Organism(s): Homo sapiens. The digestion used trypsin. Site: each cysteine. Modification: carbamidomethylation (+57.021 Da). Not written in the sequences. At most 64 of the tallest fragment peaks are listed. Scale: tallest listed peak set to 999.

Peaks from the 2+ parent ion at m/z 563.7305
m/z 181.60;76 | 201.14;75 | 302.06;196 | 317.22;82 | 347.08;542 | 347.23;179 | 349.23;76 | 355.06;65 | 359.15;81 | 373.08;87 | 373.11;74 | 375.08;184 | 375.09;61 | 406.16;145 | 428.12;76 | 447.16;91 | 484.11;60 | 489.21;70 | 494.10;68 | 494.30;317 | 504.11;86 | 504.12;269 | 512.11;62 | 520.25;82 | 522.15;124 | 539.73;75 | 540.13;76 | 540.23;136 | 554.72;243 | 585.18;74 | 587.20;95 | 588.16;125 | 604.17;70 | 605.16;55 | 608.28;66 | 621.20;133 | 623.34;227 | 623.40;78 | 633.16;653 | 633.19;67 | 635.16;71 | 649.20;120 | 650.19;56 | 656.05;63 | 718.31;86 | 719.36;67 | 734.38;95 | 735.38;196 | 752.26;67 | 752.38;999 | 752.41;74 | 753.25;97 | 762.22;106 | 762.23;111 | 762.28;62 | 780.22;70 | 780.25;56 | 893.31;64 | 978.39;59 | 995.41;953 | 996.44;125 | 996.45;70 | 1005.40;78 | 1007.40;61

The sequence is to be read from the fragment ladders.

At charge 2+, a precursor m/z of 563.7305 gives a neutral mass of 1125.446 Da.

y ladder from the C-terminus, baseline water + proton = 19.018:
y 347.23: +328.21 = residues left unassigned
y 494.30: +147.07 = F
y 623.34: +129.04 = E
y 752.38: +129.04 = E
y 995.41: +243.03 = Y(+79.97)
From: last y ion; to: whole peptide (MH+); difference: 131.04 = M

b ions read from the N-terminal end; the starting point is a proton (1.007):
b 375.08: +374.07 = residues left unassigned
b 504.12: +129.04 = E
b 633.16: +129.04 = E
b 780.22: +147.06 = F
b 893.31: +113.09 = L/I
Last b ion to whole peptide (MH+, less water): 215.13 = tentatively K + S, order unknown

Together the steps give MY(+79.97)EEFL<gap 215.13>, with each open stretch written as its mass. Leu and Ile weigh the same, so both are written L.

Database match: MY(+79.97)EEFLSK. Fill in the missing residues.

Gap 215.13 -> SK (215.127)
Calculated mass 1125.445 Da; observed 1125.446 Da.

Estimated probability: 99%
Peak assignments: y3 347.23, y4 494.30, y5 623.34, y6 752.38, y7 995.41, b2 375.08, b3 504.12, b4 633.16, b5 780.22, b6 893.31, y6-H2O 734.38, y7-NH3 978.39, y7-H2O++ 489.21, b5-H2O 762.22, a2 347.08, a4 605.16, parent-H2O++ 554.72, int. Y(+79.97)E 373.08, int. EEF 406.16